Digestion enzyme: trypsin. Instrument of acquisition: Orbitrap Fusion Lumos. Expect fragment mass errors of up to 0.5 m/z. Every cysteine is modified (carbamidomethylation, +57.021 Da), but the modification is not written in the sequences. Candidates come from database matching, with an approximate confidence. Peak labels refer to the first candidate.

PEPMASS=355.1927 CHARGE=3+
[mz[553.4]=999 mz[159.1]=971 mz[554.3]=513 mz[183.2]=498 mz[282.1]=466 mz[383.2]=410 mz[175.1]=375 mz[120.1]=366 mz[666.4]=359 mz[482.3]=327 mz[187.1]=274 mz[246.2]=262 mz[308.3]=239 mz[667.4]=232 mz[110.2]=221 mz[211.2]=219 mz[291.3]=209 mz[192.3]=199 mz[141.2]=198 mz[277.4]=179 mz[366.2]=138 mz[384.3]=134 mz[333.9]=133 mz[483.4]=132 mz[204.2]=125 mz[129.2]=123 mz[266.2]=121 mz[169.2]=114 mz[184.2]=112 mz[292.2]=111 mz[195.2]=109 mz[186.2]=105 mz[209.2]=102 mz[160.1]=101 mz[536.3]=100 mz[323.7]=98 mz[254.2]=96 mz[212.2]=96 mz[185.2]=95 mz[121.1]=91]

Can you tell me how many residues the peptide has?
10 amino acid residues.

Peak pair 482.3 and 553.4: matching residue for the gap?
It works out to 71.1, which fits alanine (A) (residue mass 71.0).

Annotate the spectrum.
110.2: H immonium, 159.1: a2, 175.1: y1, 187.1: b2, 192.3: y3 2+, 246.2: y2, 277.4: y5 2+, 333.9: y6 2+, 366.2: y3-NH3, 383.2: y3, 384.3: y3 iso1, 482.3: y4, 483.4: y4 iso1, 536.3: y5-NH3, 553.4: y5, 666.4: y6

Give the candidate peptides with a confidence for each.
* DANPLAVHAR, secure

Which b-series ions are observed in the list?
b2.

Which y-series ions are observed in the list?
y1, y2, y3, y4, y5 and y6.

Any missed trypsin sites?
There are none.

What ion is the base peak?
m/z 553.4 is y5: the last 5 residues (AVHAR), charge 1+.